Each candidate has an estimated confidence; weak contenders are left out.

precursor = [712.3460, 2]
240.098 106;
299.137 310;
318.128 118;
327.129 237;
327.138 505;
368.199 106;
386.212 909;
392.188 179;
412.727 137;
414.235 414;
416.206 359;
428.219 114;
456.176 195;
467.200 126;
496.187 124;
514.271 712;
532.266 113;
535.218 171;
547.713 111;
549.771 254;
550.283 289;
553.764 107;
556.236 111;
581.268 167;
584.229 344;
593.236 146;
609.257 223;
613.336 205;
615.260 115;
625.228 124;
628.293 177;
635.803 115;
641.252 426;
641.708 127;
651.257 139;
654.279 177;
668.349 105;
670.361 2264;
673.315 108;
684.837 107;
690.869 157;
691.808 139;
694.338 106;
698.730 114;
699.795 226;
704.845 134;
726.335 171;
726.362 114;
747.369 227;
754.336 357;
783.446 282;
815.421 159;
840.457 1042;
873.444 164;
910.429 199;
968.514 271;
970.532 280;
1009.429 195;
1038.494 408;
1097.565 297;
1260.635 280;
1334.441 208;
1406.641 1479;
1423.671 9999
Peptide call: YYEQGIGVQPNR (fairly high)
Mods: none | Chemical formula: C63H94N18O20 | Cleavages seen: 9 of 11 | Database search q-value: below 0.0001 | Source protein: Sel1 domain protein repeat-containing protein (Amuc_2163, B2UPU2) | Species: Akkermansia muciniphila | Precursor neutral mass: 1422.677 Da
Annotation:
670.36 y6
840.46 y8
386.21 y3
514.27 y4
327.14 b2
641.25 b5
1038.49 b9
754.34 b6
584.23 b4
299.14 a2
1097.57 y10
783.45 y7
1260.64 y11
968.51 y9
613.34 y5
910.43 b8
456.18 b3
556.24 a4

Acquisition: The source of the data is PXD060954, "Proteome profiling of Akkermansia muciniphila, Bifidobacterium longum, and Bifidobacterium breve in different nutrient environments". Sample organism: Akkermansia muciniphila ATCC BAA-835. Recorded for this sample: strain: ATCC BAA-835; treatment: monoculture; medium: BHI base medium; material: cell pellet; time: 24 h. Peptides were produced with trypsin as the protease. These spectra were measured on timsTOF Pro.